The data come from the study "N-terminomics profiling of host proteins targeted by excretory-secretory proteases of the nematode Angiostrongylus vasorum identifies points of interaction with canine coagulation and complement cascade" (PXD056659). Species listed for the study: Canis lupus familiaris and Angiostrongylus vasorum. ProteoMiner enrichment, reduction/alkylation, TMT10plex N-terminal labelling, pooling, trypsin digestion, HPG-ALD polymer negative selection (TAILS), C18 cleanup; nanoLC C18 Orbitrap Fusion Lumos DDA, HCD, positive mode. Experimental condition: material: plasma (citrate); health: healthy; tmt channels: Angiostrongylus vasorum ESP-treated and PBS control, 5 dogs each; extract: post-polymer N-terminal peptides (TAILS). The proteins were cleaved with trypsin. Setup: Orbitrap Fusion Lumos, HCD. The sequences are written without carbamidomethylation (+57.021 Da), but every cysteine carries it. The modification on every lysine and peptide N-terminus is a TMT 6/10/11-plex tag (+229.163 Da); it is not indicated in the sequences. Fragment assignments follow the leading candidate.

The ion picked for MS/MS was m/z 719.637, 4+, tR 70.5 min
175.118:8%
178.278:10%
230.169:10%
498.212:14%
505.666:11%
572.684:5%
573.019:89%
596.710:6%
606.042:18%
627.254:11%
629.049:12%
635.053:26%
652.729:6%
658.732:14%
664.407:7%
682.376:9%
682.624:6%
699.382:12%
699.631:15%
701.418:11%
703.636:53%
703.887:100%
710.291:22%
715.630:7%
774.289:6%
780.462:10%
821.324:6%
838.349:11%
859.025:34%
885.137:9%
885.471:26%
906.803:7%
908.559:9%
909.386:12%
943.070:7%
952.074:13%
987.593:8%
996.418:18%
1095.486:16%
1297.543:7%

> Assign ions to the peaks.
y1 +R = 175.118, y3 +YC = 498.212, y4 +E = 627.254, y5 +M(+15.99) = 774.289, b7(3+) = 505.666, b9(2+) +SD = 859.025, b9(3+) = 573.019, b10(2+) +V = 908.559, b10(3+) = 606.042, b11(2+) +S = 952.074, b11(3+) = 635.053, b12(2+) +A = 987.593, b12(3+) = 658.732, b13(3+) +Q = 701.418, y5-CH4SO = 710.291, y6-CH4SO = 838.349, y7-CH4SO = 909.386, y8-CH4SO = 996.418, y9-CH4SO = 1095.486, y11-CH4SO = 1297.543, b11-H2O(2+) = 943.070, prec-CH4SO(4+) = 703.636, intact tag = 230.169, prec-CH4SO(4+) iso1 = 703.887

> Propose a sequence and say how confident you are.
SKIQKLESDVSAQM(+15.99)EYCR
P(correct): 0.99

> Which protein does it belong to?
Fibrinogen beta chain (A0A8C0RFP0, Canis lupus), residues 211 to 228 (not unique: other genes encoding it, 2).

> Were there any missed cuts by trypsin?
2, on the C-terminal side of K2 and K5.